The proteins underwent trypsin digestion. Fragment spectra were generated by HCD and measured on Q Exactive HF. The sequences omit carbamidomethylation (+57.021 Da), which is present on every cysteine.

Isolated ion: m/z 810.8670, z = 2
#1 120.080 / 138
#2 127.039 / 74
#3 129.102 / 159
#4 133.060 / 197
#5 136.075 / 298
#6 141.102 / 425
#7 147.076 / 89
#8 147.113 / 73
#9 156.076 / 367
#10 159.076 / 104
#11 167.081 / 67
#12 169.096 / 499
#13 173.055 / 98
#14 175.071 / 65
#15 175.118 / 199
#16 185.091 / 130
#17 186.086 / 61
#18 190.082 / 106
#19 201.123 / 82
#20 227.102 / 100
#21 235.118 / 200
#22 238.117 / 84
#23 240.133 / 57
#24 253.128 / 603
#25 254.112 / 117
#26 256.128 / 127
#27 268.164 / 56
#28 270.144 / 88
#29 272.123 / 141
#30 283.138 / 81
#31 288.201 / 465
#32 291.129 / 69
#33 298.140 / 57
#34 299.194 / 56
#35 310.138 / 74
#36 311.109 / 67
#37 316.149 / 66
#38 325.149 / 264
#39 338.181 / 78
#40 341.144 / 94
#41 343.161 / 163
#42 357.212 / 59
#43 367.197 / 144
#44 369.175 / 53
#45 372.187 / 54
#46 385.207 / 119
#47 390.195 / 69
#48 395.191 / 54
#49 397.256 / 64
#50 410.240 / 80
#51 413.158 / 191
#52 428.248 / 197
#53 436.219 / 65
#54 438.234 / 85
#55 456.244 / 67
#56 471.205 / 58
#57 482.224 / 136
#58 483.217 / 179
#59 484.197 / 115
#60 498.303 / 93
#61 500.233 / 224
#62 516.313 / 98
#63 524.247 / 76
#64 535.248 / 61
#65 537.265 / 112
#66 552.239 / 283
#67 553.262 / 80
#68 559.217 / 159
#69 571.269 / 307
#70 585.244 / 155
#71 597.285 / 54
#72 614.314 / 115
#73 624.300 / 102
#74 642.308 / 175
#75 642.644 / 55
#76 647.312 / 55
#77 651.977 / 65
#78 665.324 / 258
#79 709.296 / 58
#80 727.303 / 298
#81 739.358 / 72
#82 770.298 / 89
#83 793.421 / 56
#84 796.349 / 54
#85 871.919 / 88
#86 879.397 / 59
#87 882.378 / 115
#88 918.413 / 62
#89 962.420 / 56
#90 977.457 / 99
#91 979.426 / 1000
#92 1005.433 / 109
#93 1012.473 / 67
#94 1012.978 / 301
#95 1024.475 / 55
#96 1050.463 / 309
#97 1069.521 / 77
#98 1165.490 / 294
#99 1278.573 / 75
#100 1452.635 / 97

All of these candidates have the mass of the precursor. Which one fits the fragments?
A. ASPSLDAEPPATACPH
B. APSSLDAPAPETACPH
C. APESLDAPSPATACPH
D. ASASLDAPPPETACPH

It is B, APSSLDAPAPETACPH. The b and y ion matches total 15 for A, 18 for B, 8 for C and 7 for D.

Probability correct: 0.99
Marked peaks: a(2)+ = 141.102; internal-SS-CO = 147.076; y(1)+ = 156.076; internal-PS-H2O = 167.081; b(2)+ = 169.096; internal-SS = 175.071; internal-PS = 185.091; internal-SL = 201.123; internal-PE = 227.102; y(2)-H2O+ = 235.118; b(3)-H2O+ = 238.117; internal-APA = 240.133; y(2)+ = 253.128; internal-PSS-H2O = 254.112; b(3)+ = 256.128; internal-PSS = 272.123; internal-APE = 298.140; internal-SLD = 316.149; b(4)-H2O+ = 325.149; b(4)+ = 343.161; internal-PSSL = 385.207; internal-PAPE = 395.191; y(3)+ = 413.158; a(5)+ = 428.248; b(5)-H2O+ = 438.234; b(5)+ = 456.244; y(4)+ = 484.197; internal-PSSLD = 500.233; b(6)-H2O+ = 553.262; internal-PETAC = 559.217; b(6)+ = 571.269; y(5)+ = 585.244; a(7)+ = 614.314; b(7)-H2O+ = 624.300; b(7)+ = 642.308; b(8)+ = 739.358; y(8)+ = 882.378; y(9)+ = 979.426; y(10)+ = 1050.463; y(11)+ = 1165.490; y(12)+ = 1278.573; y(14)+ = 1452.635